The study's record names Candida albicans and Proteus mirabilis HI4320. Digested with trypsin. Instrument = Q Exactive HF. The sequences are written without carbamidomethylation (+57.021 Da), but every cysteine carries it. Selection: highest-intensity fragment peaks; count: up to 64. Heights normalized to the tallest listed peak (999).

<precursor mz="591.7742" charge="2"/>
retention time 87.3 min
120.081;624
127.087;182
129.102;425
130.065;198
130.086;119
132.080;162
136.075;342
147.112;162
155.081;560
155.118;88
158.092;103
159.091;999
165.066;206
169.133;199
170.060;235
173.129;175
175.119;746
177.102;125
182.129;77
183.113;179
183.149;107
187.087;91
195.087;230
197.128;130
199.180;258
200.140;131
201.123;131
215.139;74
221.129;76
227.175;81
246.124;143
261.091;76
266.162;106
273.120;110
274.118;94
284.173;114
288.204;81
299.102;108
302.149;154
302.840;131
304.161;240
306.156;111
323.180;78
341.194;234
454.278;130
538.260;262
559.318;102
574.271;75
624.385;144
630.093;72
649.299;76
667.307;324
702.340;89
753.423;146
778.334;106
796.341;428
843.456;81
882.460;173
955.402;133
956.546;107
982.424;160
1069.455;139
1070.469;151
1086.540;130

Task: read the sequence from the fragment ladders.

For precursor m/z 591.7742 and charge 2+: neutral mass 1181.534 Da.

y ions read from the C-terminal end; the starting point is water plus a proton (19.018):
y1 175.119: +156.101 = R
y? 538.260: +363.141 = an unassigned stretch
y? 667.307: +129.047 = E
y? 796.341: +129.034 = E
y? 982.424: +186.083 = W
y? 1069.455: +87.031 = S
How far from the last y ion to MH+? 113.09 = L/I

Reading, N- to C-terminus: LSWEE<363.141>R (unresolved stretches are given as masses). L = Leu or Ile.

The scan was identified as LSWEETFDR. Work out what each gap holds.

Gap 363.141 -> TFD (363.143)
Its calculated mass is 1181.535 Da, and the precursor gives 1181.534.

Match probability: 0.99
Assignments: y(1) = 175.119, y(4) = 538.260, y(5) = 667.307, y(6) = 796.341, y(7) = 982.424, y(8) = 1069.455, b(2) = 201.123, y(1)-NH3 = 158.092, y(2)-NH3 = 273.120, y(5)-H2O = 649.299, y(6)-H2O = 778.334, b(2)-H2O = 183.113, a(2) = 173.129, immonium F = 120.081, immonium W = 159.091